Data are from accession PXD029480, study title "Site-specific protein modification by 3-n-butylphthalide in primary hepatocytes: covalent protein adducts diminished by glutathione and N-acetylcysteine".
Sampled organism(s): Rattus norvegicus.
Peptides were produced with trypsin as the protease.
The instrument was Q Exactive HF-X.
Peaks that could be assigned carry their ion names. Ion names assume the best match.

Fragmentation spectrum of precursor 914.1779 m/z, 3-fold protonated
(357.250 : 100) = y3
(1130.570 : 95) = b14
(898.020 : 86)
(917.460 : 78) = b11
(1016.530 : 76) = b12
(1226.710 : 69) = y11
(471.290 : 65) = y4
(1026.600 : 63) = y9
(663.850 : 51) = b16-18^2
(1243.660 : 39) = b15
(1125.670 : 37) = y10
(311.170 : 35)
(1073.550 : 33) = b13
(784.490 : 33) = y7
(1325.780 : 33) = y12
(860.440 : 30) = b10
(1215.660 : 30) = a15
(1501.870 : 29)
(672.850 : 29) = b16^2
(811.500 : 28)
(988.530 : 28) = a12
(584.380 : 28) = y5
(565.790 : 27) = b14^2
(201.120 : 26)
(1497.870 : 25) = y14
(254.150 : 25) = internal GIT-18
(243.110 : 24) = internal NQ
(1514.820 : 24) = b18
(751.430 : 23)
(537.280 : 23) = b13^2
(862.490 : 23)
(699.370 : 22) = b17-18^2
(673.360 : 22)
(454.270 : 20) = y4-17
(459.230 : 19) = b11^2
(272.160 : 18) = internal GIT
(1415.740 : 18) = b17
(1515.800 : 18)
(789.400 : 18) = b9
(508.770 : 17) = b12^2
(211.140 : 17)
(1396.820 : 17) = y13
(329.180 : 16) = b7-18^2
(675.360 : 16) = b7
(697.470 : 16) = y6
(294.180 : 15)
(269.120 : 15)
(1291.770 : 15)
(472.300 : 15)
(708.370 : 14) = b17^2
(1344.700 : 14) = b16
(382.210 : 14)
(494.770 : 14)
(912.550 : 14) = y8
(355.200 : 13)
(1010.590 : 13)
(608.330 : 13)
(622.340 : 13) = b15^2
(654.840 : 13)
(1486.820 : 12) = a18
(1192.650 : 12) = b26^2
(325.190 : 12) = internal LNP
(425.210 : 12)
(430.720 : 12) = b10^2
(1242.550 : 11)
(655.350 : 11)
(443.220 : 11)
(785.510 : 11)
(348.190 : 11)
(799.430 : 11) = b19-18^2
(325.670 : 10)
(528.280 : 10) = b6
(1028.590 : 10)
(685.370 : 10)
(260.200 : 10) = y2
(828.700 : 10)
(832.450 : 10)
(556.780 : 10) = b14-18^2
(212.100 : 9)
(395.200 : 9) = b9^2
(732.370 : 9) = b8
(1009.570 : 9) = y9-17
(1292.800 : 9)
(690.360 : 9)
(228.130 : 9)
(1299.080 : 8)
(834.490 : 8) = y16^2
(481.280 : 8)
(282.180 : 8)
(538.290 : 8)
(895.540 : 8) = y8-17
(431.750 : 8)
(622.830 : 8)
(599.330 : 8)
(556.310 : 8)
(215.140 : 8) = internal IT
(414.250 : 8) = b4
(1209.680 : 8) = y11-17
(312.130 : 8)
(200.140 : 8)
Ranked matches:
1. RGSLGGFGGAGVGGITAVTVNQSLLNPLK (firm)
Formula: C120H202N36O37
Precursor error: +3.2 ppm
Explained intensity: 68%
Bonds covered: 23 of 28
From protein: Keratin, type II cytoskeletal 8 (Krt8, Q10758)
Neutral mass: 2739.512 Da
Termini: one end was not made by the enzyme
Residues the ladder does not order: R1-L4, L28-K29